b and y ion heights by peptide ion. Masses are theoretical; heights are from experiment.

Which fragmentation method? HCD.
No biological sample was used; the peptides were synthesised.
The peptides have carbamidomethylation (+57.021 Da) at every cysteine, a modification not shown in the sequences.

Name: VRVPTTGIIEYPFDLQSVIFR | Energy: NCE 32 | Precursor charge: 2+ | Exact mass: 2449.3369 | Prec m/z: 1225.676
ProductMz    height       ion
862.515      999          y7
1588.837     486          b14
1066.625     288          b10
175.119      287          y1
1221.663     216          y10
1384.726     213          y11
1229.689     144          b11
256.177      134          b2
355.245      104          b3
1626.853     74           y13
322.187      68           y2
435.271      61           y3
1513.769     56           y12
937.583      46           b9
1796.958     45           y15
824.499      45           b8
1048.557     37           y18++
621.372      36           y5
977.541      33           y8
1898.006     31           y16
737.409      26           b13++

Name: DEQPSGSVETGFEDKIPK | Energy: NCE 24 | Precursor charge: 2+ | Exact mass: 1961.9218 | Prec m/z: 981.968
ProductMz    height       ion
795.904      999          y15++
244.166      582          y2
924.455      359          y17++
859.933      244          y16++
373.135      151          b3
1590.801     135          y15
1163.594     122          y10
485.345      121          y4
1719.771     105          b16
1034.552     101          y9
245.077      83           b2
933.504      69           y8
1406.716     61           y13
701.274      31           b7
1262.663     31           y11
929.385      29           b9
1030.432     27           b10
1478.592     26           b14
357.250      25           y3
729.414      19           y6
470.188      16           b4

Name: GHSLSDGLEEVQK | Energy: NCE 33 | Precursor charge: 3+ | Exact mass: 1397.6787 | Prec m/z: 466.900
ProductMz    height       ion
632.325      999          y5
654.284      764          b7
503.282      407          y4
147.113      334          y1
275.171      305          y2
374.240      281          y3
195.088      267          b2
282.120      182          b3
767.368      137          b8
597.263      109          b6
482.236      83           b5
395.204      80           b4
745.409      69           y6
802.430      54           y7
896.411      47           b9
327.646      31           b7++
1025.453     27           b10
299.135      25           b6++
373.208      16           y6++
917.457      15           y8
241.622      15           b5++